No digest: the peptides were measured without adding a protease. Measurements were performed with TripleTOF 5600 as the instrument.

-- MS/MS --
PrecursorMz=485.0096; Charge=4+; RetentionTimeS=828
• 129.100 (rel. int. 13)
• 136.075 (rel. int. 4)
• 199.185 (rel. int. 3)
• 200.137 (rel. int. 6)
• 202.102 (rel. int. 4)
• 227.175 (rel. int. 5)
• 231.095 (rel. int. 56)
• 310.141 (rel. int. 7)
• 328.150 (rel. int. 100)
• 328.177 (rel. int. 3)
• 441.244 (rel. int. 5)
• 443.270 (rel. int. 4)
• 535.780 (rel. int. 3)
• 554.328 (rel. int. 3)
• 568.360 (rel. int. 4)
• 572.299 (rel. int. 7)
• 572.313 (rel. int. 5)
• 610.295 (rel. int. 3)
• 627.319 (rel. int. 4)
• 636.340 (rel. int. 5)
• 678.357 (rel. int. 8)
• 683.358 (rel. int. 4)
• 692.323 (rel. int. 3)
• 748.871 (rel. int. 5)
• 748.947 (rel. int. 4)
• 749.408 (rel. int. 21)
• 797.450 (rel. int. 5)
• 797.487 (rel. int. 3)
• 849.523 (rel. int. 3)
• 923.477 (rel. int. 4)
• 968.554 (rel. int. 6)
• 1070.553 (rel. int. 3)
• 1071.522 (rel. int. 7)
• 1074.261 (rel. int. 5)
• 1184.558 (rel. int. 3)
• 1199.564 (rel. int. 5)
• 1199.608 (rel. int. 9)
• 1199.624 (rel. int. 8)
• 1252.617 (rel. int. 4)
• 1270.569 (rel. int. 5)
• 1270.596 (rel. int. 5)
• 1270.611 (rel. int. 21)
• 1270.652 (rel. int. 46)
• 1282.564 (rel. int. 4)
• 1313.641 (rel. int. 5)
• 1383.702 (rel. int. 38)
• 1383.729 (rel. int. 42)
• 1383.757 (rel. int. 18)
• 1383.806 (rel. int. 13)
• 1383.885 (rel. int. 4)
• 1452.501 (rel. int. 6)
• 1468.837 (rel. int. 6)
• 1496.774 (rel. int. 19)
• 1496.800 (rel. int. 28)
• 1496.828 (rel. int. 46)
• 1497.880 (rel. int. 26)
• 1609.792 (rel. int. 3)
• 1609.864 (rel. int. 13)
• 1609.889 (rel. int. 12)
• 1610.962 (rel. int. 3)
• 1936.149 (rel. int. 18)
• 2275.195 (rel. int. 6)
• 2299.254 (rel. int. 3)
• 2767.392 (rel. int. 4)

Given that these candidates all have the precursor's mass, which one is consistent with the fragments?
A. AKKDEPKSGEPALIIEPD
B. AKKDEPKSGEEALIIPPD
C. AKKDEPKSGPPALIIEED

Candidate B, AKKDEPKSGEEALIIPPD.

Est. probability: 0.90
What each peak is: 231.095 y2; 328.150 y3; 441.244 y4; 554.328 y5; 683.358 y13 2+; 1609.792 y15; 200.137 b2; 443.270 b4; 572.299 b5; 797.450 b7; 1070.553 b10; 535.780 b10 2+; 1199.608 b11; 1270.611 b12; 1383.702 b13; 1496.800 b14; 1609.889 b15; 310.141 y3-H2O; 923.477 b9-H2O; 1252.617 b12-H2O; 627.319 b12-NH3 2+; 227.175 LI internal